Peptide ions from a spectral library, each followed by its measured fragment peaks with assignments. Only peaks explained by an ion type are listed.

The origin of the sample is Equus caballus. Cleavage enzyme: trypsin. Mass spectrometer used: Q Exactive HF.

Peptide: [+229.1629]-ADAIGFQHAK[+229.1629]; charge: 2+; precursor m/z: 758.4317
	[110.072, 24] "imm H"
	[120.081, 5] "imm F"
	[230.170, 100] "cleaved tag"
	[273.212, 15] "a1"
	[301.207, 20] "b1"
	[376.275, 58] "y1"
	[416.234, 90] "b2"
	[447.312, 59] "y2"
	[459.276, 10] "a3"
	[487.271, 58] "b3"
	[572.359, 14] "a4"
	[584.371, 49] "y3"
	[600.355, 37] "b4"
	[657.376, 35] "b5"
	[694.421, 4] "y4-H2O"
	[695.402, 9] "y4-NH3"
	[712.429, 14] "y4"
	[749.434, 7] "parent-H2O^2"
	[749.925, 10] "parent-NH3^2"
	[776.450, 16] "a6"
	[804.444, 29] "b6"
	[859.498, 11] "y5"
	[904.508, 13] "a7"
	[916.519, 44] "y6"
	[932.503, 47] "b7"
	[1029.604, 14] "y7"
	[1041.569, 9] "a8"
	[1069.561, 28] "b8"
	[1100.641, 29] "y8"
	[1140.599, 13] "b9"
	[1215.667, 10] "y9"
Conf.: 0.99